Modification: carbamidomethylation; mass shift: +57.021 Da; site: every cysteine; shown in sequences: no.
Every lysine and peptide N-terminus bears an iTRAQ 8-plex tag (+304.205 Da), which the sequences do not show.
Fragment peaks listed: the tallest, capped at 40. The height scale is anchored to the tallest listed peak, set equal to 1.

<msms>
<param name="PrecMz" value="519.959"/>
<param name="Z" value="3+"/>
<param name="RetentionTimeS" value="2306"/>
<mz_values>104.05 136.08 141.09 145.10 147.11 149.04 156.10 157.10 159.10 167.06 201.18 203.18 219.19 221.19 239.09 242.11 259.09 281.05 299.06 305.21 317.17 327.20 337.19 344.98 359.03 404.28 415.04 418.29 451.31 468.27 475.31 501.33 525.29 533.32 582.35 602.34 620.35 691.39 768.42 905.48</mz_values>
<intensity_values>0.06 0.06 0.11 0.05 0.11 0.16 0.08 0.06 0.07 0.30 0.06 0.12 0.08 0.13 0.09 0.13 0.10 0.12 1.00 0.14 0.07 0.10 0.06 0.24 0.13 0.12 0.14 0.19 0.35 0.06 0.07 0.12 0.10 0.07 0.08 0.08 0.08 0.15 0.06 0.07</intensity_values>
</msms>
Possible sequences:
- VESAVDAMK (99%)
Mods: only the fixed ones
Molecular formula: C53[13C]14H116N16[15N]2O21S
Calculated monoisotopic mass: 1556.8694 Da
Explained intensity: 25%
Bond coverage: 8 of 8
Protein: Putative acid sphingomyelinase-like phosphodiesterase 3b (C7M84_006065, A0A3R7QRD7)
Precursor neutral mass: 1556.855 Da
Labelled peaks: {"104.05": "M immonium", "305.21": "cleaved tag", "327.20": "y3++", "404.28": "b1+", "451.31": "y1+", "533.32": "b2+", "582.35": "y2+", "602.34": "b3-H2O+", "620.35": "b3+", "691.39": "b4+", "768.42": "y4+", "905.48": "b6+"}

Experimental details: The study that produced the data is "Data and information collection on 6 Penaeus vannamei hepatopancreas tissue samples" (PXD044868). Species: Penaeus vannamei. Sample details: material: hepatopancreas; treatment: white spot syndrome virus infection; time: 12 h post infection. Enzyme: trypsin. Recorded on Q Exactive HF.